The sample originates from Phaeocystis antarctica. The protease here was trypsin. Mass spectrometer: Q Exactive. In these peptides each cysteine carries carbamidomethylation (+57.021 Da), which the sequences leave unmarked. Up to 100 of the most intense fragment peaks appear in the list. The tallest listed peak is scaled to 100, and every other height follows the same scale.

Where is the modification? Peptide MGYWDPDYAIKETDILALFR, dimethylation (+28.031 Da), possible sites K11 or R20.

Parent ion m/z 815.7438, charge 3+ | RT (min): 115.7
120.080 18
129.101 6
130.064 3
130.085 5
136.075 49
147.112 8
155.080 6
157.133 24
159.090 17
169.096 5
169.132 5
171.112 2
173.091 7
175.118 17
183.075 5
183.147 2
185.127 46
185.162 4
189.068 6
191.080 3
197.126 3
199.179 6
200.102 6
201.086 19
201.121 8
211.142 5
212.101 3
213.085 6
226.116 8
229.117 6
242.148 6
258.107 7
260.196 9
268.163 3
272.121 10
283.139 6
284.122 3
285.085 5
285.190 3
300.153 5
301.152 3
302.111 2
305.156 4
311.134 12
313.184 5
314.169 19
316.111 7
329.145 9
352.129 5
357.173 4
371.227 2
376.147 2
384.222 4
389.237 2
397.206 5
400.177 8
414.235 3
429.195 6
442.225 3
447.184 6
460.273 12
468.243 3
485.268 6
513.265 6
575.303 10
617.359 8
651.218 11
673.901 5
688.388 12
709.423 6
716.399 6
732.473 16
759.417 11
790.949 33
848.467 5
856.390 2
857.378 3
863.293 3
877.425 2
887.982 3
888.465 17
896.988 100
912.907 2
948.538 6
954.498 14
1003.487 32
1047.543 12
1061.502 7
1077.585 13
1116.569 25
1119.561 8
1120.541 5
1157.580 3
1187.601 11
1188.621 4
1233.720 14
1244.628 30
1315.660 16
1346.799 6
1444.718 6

Fits K11, not R20: y1+ at 175.118, y6+ at 732.473 and y9+ at 1077.585. So it is K11: MGYWDPDYAIK(me2)ETDILALFR.

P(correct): 90%
Peaks accounted for:
- imm F, 120.080
- imm Y, 136.075
- imm W, 159.090
- y1+, 175.118
- b2+, 189.068
- y2-NH3+, 305.156
- b3+, 352.129
- internal PDY, 376.147
- internal PDYA, 447.184
- y10++, 617.359
- y11++, 673.901
- y12++, 709.423
- y6+, 732.473
- y13++, 790.949
- y14++, 848.467
- b14++, 857.378
- y15-H2O++, 887.982
- y15-NH3++, 888.465
- y15++, 896.988
- y8+, 948.538
- y16++, 954.498
- y17++, 1047.543
- y9+, 1077.585
- y19++, 1157.580
- y10+, 1233.720
- y11+, 1346.799